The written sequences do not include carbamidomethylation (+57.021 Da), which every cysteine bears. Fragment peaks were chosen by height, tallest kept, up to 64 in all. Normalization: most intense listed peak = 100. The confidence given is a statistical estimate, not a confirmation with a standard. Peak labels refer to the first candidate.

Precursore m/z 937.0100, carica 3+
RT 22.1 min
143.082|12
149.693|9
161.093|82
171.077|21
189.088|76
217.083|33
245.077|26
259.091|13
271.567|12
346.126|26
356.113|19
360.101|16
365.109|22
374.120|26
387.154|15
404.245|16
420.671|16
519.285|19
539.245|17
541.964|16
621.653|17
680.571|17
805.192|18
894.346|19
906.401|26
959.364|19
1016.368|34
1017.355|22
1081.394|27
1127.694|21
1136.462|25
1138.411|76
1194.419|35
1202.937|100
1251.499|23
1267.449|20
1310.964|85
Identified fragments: 161.09 is a2 | 171.08 is b2-18 | 189.09 is b2 | 217.08 is int(SE) | 245.08 is int(ED) | 259.09 is int(EE) | 346.13 is int(SEE) | 356.11 is int(EED-18) | 374.12 is int(EED) | 387.15 is b4-18 | 404.25 is y3 | 519.29 is y4 | 894.35 is y14^2+ | 906.40 is y7 | 1016.37 is y16^2+ | 1136.46 is y9 | 1138.41 is y18^2+ | 1194.42 is y19-17^2+ | 1202.94 is y19^2+ | 1251.50 is y10 | 1267.45 is b21^2+ | 1310.96 is y21^2+
Assignment: TSSEEDEDEEEDYDDDEEEDKEK (prob. 99%)
Calculated mass: 2807.9901 Da
From protein: Transcription initiation factor IIA subunit 1 (GTF2A1, P52655)
Observed mass: 2808.008 Da
Residues whose order the peaks leave open: T1-S2, S3-E4, D6-E7, D8-E9, E10-Y13, E22-K23

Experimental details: The sample was prepared from Homo sapiens. MS2 fragmentation method: HCD.